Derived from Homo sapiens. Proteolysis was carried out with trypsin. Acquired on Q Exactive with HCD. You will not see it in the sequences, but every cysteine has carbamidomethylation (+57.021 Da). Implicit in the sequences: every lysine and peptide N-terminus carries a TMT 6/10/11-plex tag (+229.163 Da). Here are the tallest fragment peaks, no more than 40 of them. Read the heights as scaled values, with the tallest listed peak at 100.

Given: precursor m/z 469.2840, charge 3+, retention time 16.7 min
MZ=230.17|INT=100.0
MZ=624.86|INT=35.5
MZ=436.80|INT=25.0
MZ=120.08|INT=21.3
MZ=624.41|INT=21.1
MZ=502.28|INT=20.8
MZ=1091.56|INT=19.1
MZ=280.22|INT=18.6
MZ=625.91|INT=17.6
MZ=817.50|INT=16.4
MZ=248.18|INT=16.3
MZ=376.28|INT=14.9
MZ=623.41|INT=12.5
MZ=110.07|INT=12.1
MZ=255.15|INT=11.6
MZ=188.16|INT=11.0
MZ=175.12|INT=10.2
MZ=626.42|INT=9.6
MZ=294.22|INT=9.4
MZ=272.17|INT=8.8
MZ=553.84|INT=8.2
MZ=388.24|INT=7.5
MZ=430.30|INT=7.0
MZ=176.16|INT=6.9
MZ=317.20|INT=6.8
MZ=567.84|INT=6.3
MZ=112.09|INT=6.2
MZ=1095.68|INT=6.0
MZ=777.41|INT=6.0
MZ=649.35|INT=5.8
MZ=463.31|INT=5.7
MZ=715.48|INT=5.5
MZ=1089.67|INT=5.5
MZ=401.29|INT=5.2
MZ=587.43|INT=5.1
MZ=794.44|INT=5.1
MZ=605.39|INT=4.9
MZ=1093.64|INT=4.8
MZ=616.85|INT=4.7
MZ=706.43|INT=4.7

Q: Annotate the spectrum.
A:
m/z 112.09: immonium R-17
m/z 120.08: immonium F
m/z 175.12: y1
m/z 230.17: whole tag
m/z 255.15: y2-17
m/z 272.17: y2
m/z 317.20: b1
m/z 388.24: b2
m/z 502.28: b3
m/z 567.84: b6^2
m/z 649.35: b4
m/z 777.41: b5

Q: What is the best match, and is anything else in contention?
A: SANFQKPR, probability 99%